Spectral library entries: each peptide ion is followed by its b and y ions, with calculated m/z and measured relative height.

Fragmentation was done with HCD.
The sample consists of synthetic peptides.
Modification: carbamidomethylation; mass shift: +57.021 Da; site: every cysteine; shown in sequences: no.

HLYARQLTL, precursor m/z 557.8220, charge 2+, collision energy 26
132.102 2 y1
233.150 4 y2
251.150 60 b2
385.209 3 b6++
414.214 6 b3
441.751 14 b7++
485.251 1 b4
492.275 31 b8++
630.393 3 y5
641.352 1 b5
701.430 13 y6
864.494 100 y7
882.494 4 b7
977.578 35 y8
983.542 1 b8

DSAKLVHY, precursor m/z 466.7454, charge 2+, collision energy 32
182.081 28 y1
203.066 27 b2
274.103 2 b3
319.140 100 y2
330.197 15 y5++
365.716 24 y6++
376.208 34 b7++
402.198 12 b4
409.232 40 y7++
418.208 21 y3
515.282 28 b5
531.293 34 y4
614.351 49 b6
659.388 28 y5
730.425 17 y6
751.410 14 b7
817.457 2 y7

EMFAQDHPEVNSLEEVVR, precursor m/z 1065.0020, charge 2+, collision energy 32
175.119 16 y1
261.090 16 b2
274.187 4 y2
373.256 5 y3
408.159 8 b3
479.196 5 b4
502.298 8 y4
607.254 3 b5
631.341 4 y5
635.836 7 y11++
704.365 11 y12++
722.281 4 b6
744.425 3 y6
761.878 3 y13++
825.908 3 y14++
859.340 21 b7
861.426 9 y15++
934.961 12 y16++
945.500 12 y8
1000.481 3 y17++
1044.568 9 y9
1085.436 4 b9
1173.611 8 y10
1270.664 100 y11
1407.723 17 y12
1650.808 4 y14
1721.845 3 y15
1954.885 2 b17